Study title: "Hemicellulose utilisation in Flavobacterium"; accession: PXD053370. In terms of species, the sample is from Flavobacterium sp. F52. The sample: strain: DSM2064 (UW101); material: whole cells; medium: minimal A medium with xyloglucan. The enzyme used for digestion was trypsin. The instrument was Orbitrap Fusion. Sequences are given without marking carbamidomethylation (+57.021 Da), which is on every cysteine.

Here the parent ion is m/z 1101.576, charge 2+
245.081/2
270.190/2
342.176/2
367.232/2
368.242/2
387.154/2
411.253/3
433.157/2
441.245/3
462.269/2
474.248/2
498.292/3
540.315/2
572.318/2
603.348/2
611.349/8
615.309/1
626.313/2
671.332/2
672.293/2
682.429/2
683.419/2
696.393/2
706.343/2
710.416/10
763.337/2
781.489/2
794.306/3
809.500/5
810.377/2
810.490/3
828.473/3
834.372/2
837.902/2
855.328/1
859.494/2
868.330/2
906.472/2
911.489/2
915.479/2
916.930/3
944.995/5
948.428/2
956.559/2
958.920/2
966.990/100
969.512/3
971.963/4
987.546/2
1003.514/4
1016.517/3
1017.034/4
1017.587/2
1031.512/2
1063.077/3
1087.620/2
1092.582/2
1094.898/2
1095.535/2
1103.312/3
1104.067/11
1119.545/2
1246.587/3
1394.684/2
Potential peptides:
* LGVPPFVVFQDPSIEDMALK (50%)
* LGVPPFVVFQDPSLEDMALK (50%)
Peaks accounted for for the leading candidate: [(966.990, "y_17^2"), (710.416, "b_7"), (611.349, "b_6"), (809.500, "b_8"), (1003.514, "y_9"), (1016.517, "y_18^2"), (1246.587, "y_11"), (441.245, "int. VPPF"), (906.472, "y_8"), (462.269, "y_4"), (781.489, "a_8"), (956.559, "b_9"), (367.232, "b_4"), (1092.582, "parent-H2O^2"), (540.315, "int. PPFVV"), (682.429, "a_7"), (706.343, "y_6")]